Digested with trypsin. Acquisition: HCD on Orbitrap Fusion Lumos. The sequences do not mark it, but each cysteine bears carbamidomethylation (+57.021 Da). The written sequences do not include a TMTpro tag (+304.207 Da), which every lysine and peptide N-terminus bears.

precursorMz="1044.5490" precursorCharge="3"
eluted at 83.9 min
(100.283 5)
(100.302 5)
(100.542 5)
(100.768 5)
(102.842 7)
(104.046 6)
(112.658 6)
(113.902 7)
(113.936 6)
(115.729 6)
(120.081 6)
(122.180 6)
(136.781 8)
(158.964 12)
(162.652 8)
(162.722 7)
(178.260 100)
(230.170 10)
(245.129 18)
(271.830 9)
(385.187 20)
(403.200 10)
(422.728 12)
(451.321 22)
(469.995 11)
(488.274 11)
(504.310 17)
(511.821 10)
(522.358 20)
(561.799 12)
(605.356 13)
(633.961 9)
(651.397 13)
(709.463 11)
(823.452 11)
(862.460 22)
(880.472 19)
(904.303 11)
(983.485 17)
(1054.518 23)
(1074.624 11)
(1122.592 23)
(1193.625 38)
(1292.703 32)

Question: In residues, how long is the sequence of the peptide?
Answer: It contains 25 residues.

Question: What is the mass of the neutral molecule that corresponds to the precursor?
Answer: The neutral mass is 3130.625 Da, from (m/z − 1.00728) × 3.

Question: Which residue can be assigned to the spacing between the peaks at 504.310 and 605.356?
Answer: The step is 101.046; threonine (T) has residue mass 101.048 and matches it.

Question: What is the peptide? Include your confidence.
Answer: {"QATTSSLEAVPFASVANVACGDEAK": "confident"}

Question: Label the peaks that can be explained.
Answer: 1193.625 = b9; 1292.703 = b10; 1054.518 = y7; 1122.592 = b8; 862.460 = b6-H2O; 451.321 = y1; 522.358 = y2; 880.472 = b6; 245.129 = int PF; 504.310 = b2; 983.485 = y6; 605.356 = b3; 651.397 = y3; 823.452 = y5; 403.200 = int PFAS; 120.081 = imm(F)

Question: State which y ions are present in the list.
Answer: y1, y2, y3, y5, y6 and y7.